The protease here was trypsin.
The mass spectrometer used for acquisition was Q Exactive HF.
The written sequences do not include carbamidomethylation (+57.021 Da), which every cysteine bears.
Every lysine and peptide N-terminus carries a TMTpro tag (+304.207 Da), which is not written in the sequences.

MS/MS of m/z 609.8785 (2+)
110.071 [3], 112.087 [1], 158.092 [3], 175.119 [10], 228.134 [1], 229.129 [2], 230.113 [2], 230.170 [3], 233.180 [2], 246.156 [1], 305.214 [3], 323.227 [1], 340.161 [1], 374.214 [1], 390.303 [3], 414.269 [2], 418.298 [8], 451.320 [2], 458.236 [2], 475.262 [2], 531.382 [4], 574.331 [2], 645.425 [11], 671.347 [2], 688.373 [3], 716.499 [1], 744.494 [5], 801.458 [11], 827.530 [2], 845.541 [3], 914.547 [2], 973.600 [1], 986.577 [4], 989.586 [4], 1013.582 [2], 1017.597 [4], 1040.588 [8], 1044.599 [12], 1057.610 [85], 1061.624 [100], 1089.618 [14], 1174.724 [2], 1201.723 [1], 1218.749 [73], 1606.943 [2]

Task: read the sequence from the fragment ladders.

Precursor (2+) at m/z 609.8785: neutral mass 1217.742 Da.

For the y series, read from the C-terminus and start from water plus a proton (19.018):
y1 175.119: +156.101 = R
y2 246.156: +71.037 = A
y3 374.214: +128.058 = Q
y4 475.262: +101.048 = T
y5 574.331: +99.069 = V
y6 688.373: +114.042 = N
y7 801.458: +113.085 = L/I
Step from the last y ion to MH+: 417.29 = L/I with the terminal +304.21

b series, read from the N-terminus, starting from a proton (1.007):
b1 418.298: +417.291 = L/I with the terminal +304.21
b2 531.382: +113.084 = L/I
b3 645.425: +114.043 = N
b4 744.494: +99.069 = V
b5 845.541: +101.047 = T
b6 973.600: +128.059 = Q
Between the last b ion and the whole peptide (MH+ - H2O): 227.14 = a gap consistent with A + R, or L/I + N, or Q + V

The match is ILNVTQAR (calculated mass 1217.742 Da). Telling L from I takes more than these masses.

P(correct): 99%
Marked peaks: p at 1218.749 | b3 at 645.425 | y7 at 801.458 | y1 at 175.119 | b1 at 418.298 | b4 at 744.494 | b2 at 531.382 | b5 at 845.541 | cleaved tag at 305.214 | a1 at 390.303 | y6 at 688.373 | y1-NH3 at 158.092 | b5-H2O at 827.530 | y6-NH3 at 671.347 | y5 at 574.331 | y4 at 475.262 | y2-NH3 at 229.129 | y4-NH3 at 458.236 | b6 at 973.600 | y2 at 246.156 | a4 at 716.499 | y3 at 374.214 | immonium R-NH3 at 112.087